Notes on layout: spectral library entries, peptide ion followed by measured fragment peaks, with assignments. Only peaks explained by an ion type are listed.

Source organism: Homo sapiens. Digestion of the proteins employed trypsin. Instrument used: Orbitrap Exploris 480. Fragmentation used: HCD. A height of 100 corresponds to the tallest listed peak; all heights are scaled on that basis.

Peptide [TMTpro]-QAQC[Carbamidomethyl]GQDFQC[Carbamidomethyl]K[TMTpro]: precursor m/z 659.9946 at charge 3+
  120.081(79) immonium F
  200.103(26) internal AQ
  305.214(37) tag ion
  346.117(14) internal QC[Carbamidomethyl]G
  433.272(77) b1
  451.319(91) y1
  461.142(16) internal C[Carbamidomethyl]GQD
  504.309(57) b2
  604.373(16) a3
  611.349(88) y2
  632.368(100) b3
  722.379(26) y3-17
  739.408(31) y3
  792.399(30) b4
  849.419(15) b5
  886.474(15) y4
  1092.504(23) b7
How sure: very strong

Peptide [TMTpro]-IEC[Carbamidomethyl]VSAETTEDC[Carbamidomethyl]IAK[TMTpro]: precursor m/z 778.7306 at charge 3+
  159.076(6) internal SA
  185.091(16) internal TT-18
  201.086(6) internal AE
  203.102(9) internal TT
  213.086(9) internal ET-18
  231.097(6) internal ET
  276.064(7) internal DC[Carbamidomethyl]
  305.214(17) tag ion
  418.296(14) b1
  447.239(13) y5-17^2
  451.319(60) y1
  522.356(100) y2
  547.340(22) b2
  635.438(19) y3
  679.374(6) a3
  707.371(34) b3
  795.470(12) y4
  806.438(34) b4
  875.461(10) b5-18
  893.470(30) b5
  910.496(20) y5
  946.495(8) b6-18
  964.506(18) b6
  1093.551(33) b7
  1194.598(7) b8
How sure: very strong